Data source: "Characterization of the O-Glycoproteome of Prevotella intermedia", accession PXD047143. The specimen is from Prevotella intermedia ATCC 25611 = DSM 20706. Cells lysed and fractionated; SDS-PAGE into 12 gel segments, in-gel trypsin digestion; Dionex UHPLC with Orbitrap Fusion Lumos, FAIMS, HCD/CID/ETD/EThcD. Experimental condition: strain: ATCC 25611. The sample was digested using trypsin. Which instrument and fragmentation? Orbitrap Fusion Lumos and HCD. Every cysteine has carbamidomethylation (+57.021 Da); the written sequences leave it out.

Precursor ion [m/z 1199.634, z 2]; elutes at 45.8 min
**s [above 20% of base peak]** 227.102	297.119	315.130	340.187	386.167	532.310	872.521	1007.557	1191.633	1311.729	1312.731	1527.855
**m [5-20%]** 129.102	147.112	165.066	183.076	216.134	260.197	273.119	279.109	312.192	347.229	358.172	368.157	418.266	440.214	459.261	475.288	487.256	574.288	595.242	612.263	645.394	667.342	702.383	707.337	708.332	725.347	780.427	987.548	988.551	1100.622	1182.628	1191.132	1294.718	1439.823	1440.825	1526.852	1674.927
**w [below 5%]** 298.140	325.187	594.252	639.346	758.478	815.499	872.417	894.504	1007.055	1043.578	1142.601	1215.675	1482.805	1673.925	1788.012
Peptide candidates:
#1 [+42.0106]-ASNAPELFSKPNIDGGLIGGASLK: 90%
Modifications: acetylation on the N-terminus; Monoisotopic mass: 2397.2540 Da; Matched intensity: 71%; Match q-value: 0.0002; Protein match: Triosephosphate isomerase (tpiA, A0A2M8TS90); Precursor neutral mass: 2397.253 Da; Order not shown by the fragments: A1-N3, P5-E6, P11-N12
Peak assignments: 147.11 -> y1; 260.20 -> y2; 347.23 -> y3; 418.27 -> y4; 475.29 -> y5; 532.31 -> y6; 645.39 -> y7; 758.48 -> y8; 815.50 -> y9; 872.52 -> y10; 987.55 -> y11; 1100.62 -> y12; 1311.73 -> y14; 1439.82 -> y15; 1526.85 -> y16; 1673.93 -> y17; 1007.06 -> y20 2+; 315.13 -> b3; 386.17 -> b4; 612.26 -> b6; 725.35 -> b7; 872.42 -> b8; 129.10 -> y1-H2O; 183.08 -> b2-H2O; 297.12 -> b3-H2O; 368.16 -> b4-H2O; 594.25 -> b6-H2O; 595.24 -> b6-NH3; 707.34 -> b7-H2O; 358.17 -> a4; 1191.13 -> precursor-NH3 2+; 216.13 -> internal SK; 227.10 -> internal PE; 273.12 -> internal SNA; 298.14 -> internal APE; 325.19 -> internal PNI; 340.19 -> internal PEL; 440.21 -> internal PNID; 487.26 -> internal PELF; 574.29 -> internal PELFS; 702.38 -> internal PELFSK; 988.55 -> y11 isotope; 1191.63 -> precursor-NH3 2+ isotope